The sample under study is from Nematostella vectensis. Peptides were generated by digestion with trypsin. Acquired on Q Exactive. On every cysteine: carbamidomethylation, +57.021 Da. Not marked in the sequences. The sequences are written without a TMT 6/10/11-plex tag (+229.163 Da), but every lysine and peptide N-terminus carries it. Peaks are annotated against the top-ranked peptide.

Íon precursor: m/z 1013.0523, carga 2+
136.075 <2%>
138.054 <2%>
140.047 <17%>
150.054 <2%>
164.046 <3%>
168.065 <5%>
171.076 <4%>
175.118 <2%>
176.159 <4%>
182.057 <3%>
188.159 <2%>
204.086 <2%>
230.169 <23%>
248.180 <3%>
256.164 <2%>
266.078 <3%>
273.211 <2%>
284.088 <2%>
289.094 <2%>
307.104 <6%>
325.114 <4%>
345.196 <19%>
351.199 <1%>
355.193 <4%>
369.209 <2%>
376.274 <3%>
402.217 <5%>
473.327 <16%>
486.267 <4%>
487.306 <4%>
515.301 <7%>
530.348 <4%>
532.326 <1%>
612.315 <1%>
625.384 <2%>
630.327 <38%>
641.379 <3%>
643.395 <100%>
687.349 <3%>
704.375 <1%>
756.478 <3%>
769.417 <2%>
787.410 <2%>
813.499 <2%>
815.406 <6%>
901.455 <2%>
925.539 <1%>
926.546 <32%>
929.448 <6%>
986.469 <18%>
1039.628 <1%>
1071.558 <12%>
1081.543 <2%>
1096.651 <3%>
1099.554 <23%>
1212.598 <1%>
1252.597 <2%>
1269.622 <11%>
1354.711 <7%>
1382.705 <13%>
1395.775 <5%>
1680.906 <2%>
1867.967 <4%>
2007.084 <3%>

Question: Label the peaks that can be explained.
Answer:
y1	376.274
y2	473.327
y3	530.348
y4	643.395
y5	756.478
y6	813.499
y7	926.546
y8	1039.628
y9	1096.651
y12	1395.775
y15	1680.906
b1	345.196
b2	402.217
b3	515.301
b4	630.327
b5	687.349
b6	815.406
b7	929.448
b8	986.469
b9	1099.554
b10	1212.598
b11	1269.622
b12	1382.705
y4-H2O	625.384
b4-H2O	612.315
b9-H2O	1081.543
b11-NH3	1252.597
a3	487.306
a6	787.410
a7	901.455
a9	1071.558
a12	1354.711
internal P(ox)G	171.076
cleaved tag	230.169

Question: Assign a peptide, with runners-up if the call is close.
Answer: DGLDGQNGLP(ox)GIP(ox)GPK
Match probability: 90%
Not ruled out: none in contention

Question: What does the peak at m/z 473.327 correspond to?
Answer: Assignment for m/z 473.327: y2, i.e. the last 2 residues (PK), charge 1+.

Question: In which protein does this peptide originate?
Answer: Collagen IV NC1 domain-containing protein (V9GW22), residues 898 to 913; the same sequence is also encoded elsewhere (other genes: 1).